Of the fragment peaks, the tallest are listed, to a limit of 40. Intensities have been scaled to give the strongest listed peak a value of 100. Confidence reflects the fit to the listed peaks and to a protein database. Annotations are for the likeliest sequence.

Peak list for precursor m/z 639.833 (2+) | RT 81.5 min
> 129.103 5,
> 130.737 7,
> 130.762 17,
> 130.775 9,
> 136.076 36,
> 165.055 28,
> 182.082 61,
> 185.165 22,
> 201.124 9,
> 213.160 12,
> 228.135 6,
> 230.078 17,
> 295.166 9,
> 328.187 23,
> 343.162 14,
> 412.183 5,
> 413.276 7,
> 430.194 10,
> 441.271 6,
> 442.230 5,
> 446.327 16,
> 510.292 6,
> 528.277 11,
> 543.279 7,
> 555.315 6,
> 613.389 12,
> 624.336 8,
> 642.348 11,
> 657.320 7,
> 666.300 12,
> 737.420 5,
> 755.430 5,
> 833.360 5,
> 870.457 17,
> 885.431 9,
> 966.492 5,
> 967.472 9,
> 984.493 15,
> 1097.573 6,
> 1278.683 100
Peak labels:
182.08,y1
295.17,y2
213.16,b2
328.19,b3
441.27,b4
555.32,b5
642.35,b6
755.43,b7
870.46,b8
984.49,b9
624.34,b6-18
737.42,b7-18
966.49,b9-18
967.47,b9-17
185.17,a2
413.28,a4
201.12,int. SI
228.14,int. IN
230.08,int. DN
343.16,int. DIN
430.19,int. DINS
136.08,immonium Y
Assignment: VLDINSIDNLY
Match confidence: secure, 99%
Molecular formula: C57H91N13O20; Backbone bonds with an ion: 9 of 10; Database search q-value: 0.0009; Source protein: Interferon-induced protein 44-like (IFI44L, Q53G44)

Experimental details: The specimen is from Homo sapiens. Keep in mind that nobody digested this sample with a protease before measuring it. The mass spectrometer used for acquisition was orbitrap.